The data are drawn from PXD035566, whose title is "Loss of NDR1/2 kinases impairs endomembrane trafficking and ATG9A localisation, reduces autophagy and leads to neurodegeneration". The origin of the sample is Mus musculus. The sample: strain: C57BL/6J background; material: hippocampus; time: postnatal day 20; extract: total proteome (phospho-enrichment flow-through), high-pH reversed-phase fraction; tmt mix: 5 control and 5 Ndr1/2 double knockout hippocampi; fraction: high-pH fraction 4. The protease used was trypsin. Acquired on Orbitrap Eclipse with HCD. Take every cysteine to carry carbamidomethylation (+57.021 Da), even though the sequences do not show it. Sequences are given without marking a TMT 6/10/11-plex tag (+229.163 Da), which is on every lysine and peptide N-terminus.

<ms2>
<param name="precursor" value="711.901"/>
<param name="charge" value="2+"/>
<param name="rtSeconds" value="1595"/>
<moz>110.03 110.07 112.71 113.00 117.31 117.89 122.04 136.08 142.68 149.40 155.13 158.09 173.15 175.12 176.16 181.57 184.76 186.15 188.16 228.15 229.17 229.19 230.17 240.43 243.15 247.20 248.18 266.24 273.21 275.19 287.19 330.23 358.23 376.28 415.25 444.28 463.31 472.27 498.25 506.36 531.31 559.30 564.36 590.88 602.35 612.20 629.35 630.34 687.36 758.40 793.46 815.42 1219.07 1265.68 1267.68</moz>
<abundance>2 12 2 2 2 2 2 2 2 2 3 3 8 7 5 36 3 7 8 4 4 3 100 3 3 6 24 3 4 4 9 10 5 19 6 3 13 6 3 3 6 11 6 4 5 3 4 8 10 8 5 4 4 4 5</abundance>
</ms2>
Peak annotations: 376.28 = y1 +K, 463.31 = y2 +S, 564.36 = y3 +T, 793.46 = y6 +GAT, 287.19 = b1 +G, 358.23 = b2 +A, 415.25 = b3 +G, 472.27 = b4 +G, 559.30 = b5 +S, 630.34 = b6 +A, 687.36 = b7 +G, 758.40 = b8 +A, 330.23 = a2, 444.28 = a4, 531.31 = a5, 602.35 = a6, 230.17 = tag ion
Assignment: GAGGSAGATTSK - very strong, 99%
Mods: only the fixed ones
Chemical formula: C53[13C]8H105N15[15N]2O21
Calculated mass: 1421.7880 Da
Intensity explained: 53%
Cleavages seen: 11 of 11
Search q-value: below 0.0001
Protein: DNA/RNA-binding protein KIN17 (Kin, Q8K339)
Protein positions: 210-221
Organism: Mus musculus
Precursor neutral mass: 1421.787 Da
Order not fixed by the main ion series: none